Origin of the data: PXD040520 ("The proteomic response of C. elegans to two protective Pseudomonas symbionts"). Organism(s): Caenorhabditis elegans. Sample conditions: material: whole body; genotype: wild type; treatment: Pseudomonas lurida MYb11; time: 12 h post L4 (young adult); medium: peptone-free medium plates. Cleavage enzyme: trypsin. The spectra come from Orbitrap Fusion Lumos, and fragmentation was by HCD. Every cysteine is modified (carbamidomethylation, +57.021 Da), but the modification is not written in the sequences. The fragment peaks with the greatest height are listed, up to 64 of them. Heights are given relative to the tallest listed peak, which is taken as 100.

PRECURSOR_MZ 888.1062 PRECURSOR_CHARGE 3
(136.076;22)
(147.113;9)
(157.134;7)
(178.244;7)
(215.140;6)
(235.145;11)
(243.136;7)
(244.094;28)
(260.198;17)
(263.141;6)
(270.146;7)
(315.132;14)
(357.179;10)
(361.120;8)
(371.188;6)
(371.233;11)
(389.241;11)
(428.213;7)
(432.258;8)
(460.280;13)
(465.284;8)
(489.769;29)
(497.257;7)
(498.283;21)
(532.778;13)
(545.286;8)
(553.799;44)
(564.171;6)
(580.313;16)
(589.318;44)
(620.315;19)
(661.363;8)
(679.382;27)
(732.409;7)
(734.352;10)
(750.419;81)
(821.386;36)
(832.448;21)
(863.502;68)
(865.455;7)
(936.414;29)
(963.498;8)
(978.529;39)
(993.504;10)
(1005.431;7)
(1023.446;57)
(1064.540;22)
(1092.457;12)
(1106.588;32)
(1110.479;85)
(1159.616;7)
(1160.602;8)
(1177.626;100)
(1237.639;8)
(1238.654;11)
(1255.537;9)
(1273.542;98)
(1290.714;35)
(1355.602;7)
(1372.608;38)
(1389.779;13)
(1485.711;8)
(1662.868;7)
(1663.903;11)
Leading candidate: LTLHDVAIDQALVYSSDSNCAELK 0.99
PTMs: only the fixed ones
Elemental formula: C114H184N30O41S
Calculated monoisotopic mass: 2661.2956 Da
Mass error: +0.4 ppm
Matched intensity: 85%
Bonds covered: 21 of 23
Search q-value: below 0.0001
Protein: Protein F37C4.5 (F37C4.5, O44400)
Species: Caenorhabditis elegans
Measured neutral mass: 2661.297 Da
Fragment matches:
(136.076;22) imm(Y)
(147.113;9) y1
(157.134;7) ?
(178.244;7) ?
(215.140;6) b2
(235.145;11) internal VY-CO
(243.136;7) internal EL
(244.094;28) internal DQ
(260.198;17) y2
(263.141;6) internal VY
(270.146;7) ?
(315.132;14) internal DQA
(357.179;10) internal IDQ
(361.120;8) internal CAE
(371.188;6) ?
(371.233;11) y3-H2O
(389.241;11) y3
(428.213;7) internal AIDQ
(432.258;8) b8^2+
(460.280;13) y4
(465.284;8) b4
(489.769;29) b9^2+
(497.257;7) ?
(498.283;21) ?
(532.778;13) ?
(545.286;8) b10-NH3^2+
(553.799;44) b10^2+
(564.171;6) ?
(580.313;16) b5
(589.318;44) b11^2+
(620.315;19) y5
(661.363;8) b6-H2O
(679.382;27) b6
(732.409;7) b7-H2O
(734.352;10) y6
(750.419;81) b7
(821.386;36) y7
(832.448;21) ?
(863.502;68) b8
(865.455;7) ?
(936.414;29) y8
(963.498;8) ?
(978.529;39) b9
(993.504;10) ?
(1005.431;7) y9-H2O
(1023.446;57) y9
(1064.540;22) ?
(1092.457;12) ?
(1106.588;32) b10
(1110.479;85) y10
(1159.616;7) b11-H2O
(1160.602;8) b11-NH3
(1177.626;100) b11
(1237.639;8) ?
(1238.654;11) ?
(1255.537;9) y11-H2O
(1273.542;98) y11
(1290.714;35) b12
(1355.602;7) ?
(1372.608;38) y12
(1389.779;13) b13
(1485.711;8) ?
(1662.868;7) ?
(1663.903;11) ?